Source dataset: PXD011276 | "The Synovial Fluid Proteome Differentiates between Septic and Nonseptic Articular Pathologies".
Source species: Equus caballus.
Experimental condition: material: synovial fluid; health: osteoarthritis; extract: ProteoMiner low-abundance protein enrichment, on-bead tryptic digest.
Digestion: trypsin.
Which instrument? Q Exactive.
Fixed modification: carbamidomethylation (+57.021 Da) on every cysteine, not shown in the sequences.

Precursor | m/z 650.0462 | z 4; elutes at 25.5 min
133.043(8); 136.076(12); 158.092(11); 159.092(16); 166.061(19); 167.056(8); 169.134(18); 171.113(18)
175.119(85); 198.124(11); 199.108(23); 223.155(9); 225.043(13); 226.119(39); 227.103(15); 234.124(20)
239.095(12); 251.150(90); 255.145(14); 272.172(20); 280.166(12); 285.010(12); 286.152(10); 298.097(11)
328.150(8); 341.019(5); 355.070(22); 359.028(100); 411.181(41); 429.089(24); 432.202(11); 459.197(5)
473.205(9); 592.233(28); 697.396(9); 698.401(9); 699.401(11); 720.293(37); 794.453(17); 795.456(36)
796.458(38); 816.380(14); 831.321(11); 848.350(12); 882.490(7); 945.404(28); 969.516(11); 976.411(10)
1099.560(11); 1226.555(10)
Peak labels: 133.043 (Imm-C(cam)); 158.092 (y1-NH3); 175.119 (y1); 198.124 (internal-PQ-CO); 199.108 (internal-EP-CO); 223.155 (a2); 226.119 (internal-PQ); 227.103 (internal-EP); 251.150 (b2); 255.145 (y2-NH3); 272.172 (y2); 298.097 (internal-HC); 328.150 (internal-TEP); 411.181 (b3); 432.202 (y3); 473.205 (y7++); 592.233 (y4); 720.293 (y5); 831.321 (y6-NH3); 848.350 (y6); 945.404 (y7); 1226.555 (b10)
Top hit: LHCPPVHCPQPVTEPQQCCPR (prob. 99%)
Modified residues: only the fixed ones
Monoisotopic mass: 2596.1556 Da
Mass error: +0.0 ppm
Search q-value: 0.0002
Protein match: Chordin like 2 (CHRDL2, A0A3Q2I865)
Position in protein: 74-94
Protein's organism: Equus caballus
Precursor neutral mass: 2596.156 Da
Order taken from the database: L1-H2, P4-Q10, P11-E14